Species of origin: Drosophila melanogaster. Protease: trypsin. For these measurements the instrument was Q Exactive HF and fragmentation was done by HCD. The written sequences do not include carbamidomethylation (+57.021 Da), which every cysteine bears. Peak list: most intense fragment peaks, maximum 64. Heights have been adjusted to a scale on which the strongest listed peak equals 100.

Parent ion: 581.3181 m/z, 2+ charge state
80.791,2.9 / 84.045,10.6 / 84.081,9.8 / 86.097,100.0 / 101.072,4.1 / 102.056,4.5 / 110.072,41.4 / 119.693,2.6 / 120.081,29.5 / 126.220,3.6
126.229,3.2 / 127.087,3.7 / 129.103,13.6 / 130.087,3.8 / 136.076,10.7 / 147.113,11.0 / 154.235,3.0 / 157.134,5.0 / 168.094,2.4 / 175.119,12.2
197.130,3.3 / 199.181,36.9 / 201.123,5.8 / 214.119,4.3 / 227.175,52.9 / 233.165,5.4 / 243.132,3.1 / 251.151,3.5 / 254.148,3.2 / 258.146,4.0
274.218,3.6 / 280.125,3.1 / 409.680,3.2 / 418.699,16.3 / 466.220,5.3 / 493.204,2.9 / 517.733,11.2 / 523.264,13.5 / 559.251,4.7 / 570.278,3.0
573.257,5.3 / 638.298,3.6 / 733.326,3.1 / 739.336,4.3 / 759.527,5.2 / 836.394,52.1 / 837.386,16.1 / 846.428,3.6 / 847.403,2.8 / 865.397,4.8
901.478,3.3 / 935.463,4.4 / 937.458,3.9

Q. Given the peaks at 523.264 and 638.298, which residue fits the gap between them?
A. A difference of 115.034 is observed; it matches aspartate (D), residue mass 115.027.

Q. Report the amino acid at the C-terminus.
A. Arginine, i.e. R.

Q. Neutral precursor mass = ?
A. (m/z − 1.00728) × 2 = 1160.622 Da.

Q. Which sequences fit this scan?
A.
- LLVPTDSFNR [99%]

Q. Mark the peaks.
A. y1+ +R (175.119), y4+ +SFN (523.264), y5+ +D (638.298), y6+ +T (739.336), y7+ +P (836.394), y7++ (418.699), y8+ +V (935.463), b2+ +LL (227.175), a2+ (199.181), int. VP (197.130), imm L/I (86.097), imm F (120.081)

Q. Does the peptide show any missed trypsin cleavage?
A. None present.

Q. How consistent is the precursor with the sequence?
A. Against the calculated m/z of 581.3168, the error is +2.3 ppm.

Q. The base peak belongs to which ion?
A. m/z 86.097 is identified as imm L/I, representing the immonium ion of leucine or isoleucine.

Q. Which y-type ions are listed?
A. y1, y4, y5, y6, y7 and y8.